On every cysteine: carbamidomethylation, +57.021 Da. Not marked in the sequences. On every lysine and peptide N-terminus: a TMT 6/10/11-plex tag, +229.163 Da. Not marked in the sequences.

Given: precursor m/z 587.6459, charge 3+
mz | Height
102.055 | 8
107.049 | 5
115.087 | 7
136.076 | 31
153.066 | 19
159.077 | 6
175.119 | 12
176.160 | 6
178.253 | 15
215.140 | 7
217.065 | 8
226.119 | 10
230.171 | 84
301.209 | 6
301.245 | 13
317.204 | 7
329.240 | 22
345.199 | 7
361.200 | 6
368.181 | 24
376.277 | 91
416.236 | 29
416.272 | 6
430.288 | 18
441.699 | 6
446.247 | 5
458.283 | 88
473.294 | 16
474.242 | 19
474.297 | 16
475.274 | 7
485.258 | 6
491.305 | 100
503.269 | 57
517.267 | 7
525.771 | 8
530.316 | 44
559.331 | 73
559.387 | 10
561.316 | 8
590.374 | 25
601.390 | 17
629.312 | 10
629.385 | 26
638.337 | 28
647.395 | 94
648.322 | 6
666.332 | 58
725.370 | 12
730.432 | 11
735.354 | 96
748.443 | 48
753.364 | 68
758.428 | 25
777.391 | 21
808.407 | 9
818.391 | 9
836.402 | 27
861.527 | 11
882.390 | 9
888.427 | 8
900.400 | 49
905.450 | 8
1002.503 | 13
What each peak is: y1 (376.277) | y2 (491.305) | y3 (590.374) | y4 (647.395) | y5 (748.443) | y6 (861.527) | b1 (301.209) | b2 (416.236) | b3 (503.269) | b4 (666.332) | b5 (753.364) | b6 (900.400) | y2-H2O (473.294) | y4-H2O (629.385) | y5-H2O (730.432) | b3-H2O (485.258) | b4-H2O (648.322) | b5-H2O (735.354) | b6-CH4SO (836.402) | b6-H2O (882.390) | a3 (475.274) | a4 (638.337) | a5 (725.370) | TG internal (159.077) | LT internal (215.140) | Imm-Y (136.076) | whole tag (230.171)
Proposed sequence: ADSYSM(ox)LTGVDK
Match probability: 99%
Other contenders: -
Modified residues: oxidation on M6
Precursor mass error: +5.1 ppm
Matched intensity: 63%
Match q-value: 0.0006
Protein: NADH-quinone oxidoreductase subunit B (nuoB, B8FRK6)
Residues whose order the peaks leave open: none

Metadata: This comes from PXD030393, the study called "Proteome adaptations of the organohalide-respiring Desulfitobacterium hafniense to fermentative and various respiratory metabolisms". This one is from Desulfitobacterium hafniense DCB-2. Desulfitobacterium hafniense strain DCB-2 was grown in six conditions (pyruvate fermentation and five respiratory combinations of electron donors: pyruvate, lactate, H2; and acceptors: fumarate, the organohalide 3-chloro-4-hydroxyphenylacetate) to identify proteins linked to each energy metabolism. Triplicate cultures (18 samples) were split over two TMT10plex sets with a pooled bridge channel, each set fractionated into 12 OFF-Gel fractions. Sample details: strain: DCB-2; material: cells; extract: OFF-Gel peptide fraction; fraction: 01. For digestion, trypsin was used. Spectra from Orbitrap Fusion Lumos, fragmentation method HCD.